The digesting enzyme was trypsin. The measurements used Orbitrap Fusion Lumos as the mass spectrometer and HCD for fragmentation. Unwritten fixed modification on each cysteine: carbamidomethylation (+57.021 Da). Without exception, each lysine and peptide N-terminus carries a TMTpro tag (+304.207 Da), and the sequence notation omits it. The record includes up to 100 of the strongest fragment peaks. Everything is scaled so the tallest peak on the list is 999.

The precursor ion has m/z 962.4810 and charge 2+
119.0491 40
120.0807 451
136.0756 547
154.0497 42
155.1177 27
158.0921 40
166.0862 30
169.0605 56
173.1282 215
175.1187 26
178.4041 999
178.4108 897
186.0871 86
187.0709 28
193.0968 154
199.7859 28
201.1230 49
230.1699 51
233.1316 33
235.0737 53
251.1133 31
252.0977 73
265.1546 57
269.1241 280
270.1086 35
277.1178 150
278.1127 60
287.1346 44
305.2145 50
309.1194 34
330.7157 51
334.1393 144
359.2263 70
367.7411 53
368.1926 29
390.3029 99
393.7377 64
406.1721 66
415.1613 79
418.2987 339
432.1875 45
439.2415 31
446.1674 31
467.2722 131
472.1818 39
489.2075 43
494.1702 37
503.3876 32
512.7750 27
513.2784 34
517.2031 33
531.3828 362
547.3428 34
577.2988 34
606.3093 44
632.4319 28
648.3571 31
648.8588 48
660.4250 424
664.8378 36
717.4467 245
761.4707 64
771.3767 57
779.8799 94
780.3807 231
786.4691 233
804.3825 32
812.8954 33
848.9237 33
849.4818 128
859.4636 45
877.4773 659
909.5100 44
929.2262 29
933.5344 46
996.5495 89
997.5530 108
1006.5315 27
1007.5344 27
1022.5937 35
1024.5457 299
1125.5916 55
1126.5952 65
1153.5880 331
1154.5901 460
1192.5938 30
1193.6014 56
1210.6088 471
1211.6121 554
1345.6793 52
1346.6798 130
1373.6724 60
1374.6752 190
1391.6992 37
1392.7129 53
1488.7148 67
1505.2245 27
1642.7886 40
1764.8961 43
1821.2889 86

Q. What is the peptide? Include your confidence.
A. LIEGCFEGYNATVF 0.99

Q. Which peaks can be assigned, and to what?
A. 877.4773 is b5, 1211.6121 is b8+i, 136.0756 is imm(Y), 1210.6088 is b8, 1154.5901 is b7+i, 120.0807 is imm(F), 660.4250 is b3, 531.3828 is b2, 418.2987 is b1, 1153.5880 is b7, 1024.5457 is b6, 269.1241 is int. NAT-H2O, 717.4467 is b4, 334.1393 is int. FEG, 849.4818 is a5, 997.5530 is a6+i, 390.3029 is a1, 996.5495 is a6, 406.1721 is int. GYNA, 1126.5952 is a7+i, 1373.6724 is b9, 265.1546 is y2, 1125.5916 is a7, 1345.6793 is a9, 305.2145 is cleaved tag, 859.4636 is b5-H2O, 287.1346 is int. NAT, 1642.7886 is b12-NH3, 494.1702 is int. EGCF, 503.3876 is a2, 166.0862 is y1, 1192.5938 is b8-H2O, 632.4319 is a3, 1007.5344 is b6-H2O+i, 1006.5315 is b6-H2O